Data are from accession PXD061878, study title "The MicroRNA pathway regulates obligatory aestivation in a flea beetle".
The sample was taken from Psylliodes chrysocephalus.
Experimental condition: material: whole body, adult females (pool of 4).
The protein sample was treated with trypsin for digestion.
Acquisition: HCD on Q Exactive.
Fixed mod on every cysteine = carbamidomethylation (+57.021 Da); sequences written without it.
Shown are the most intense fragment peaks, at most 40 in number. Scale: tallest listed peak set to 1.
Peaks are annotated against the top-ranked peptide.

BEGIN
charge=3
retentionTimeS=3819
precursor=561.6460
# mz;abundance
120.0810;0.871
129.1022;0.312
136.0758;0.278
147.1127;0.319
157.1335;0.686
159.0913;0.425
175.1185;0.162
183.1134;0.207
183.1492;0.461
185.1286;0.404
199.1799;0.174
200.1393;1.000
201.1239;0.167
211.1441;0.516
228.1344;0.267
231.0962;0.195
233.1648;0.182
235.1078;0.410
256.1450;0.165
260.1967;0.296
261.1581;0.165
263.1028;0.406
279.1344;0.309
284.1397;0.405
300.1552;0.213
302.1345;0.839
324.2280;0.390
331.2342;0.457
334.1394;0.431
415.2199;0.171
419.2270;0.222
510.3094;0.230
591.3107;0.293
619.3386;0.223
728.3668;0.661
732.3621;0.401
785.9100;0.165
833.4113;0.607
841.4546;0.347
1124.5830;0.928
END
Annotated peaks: 147.1127 y1; 419.2270 y4; 732.3621 y7; 833.4113 y8; 228.1344 b2; 129.1022 y1-H2O; 200.1393 a2; 324.2280 int LPI; 510.3094 int PIIW; 159.0913 immonium W
Candidate: NLPIIWITGQQNTGK
Probability: 0.90
Also possible: none found
PTMs: none
Chemical formula: C76H123N21O22
Calculated monoisotopic mass: 1681.9152 Da
Precursor error: +0.6 ppm
Cleavages seen: 5 of 14
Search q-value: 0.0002
Protein match: Adenylate kinase (PSYICH_LOCUS9111, A0A9P0CV21)
Location: 27-41
Taxon: Psylliodes chrysocephalus
Residues the ladder does not order: N1-L2, P3-I7, G9-Q11, N12-G14
Another precursor seems to contribute: IADFLPWIHTTVRD (3+, m/z 561.97): 185.1286 b2; 300.1552 b3; 591.3107 y5; 728.3668 y6; 841.4546 y7; 1124.5830 y9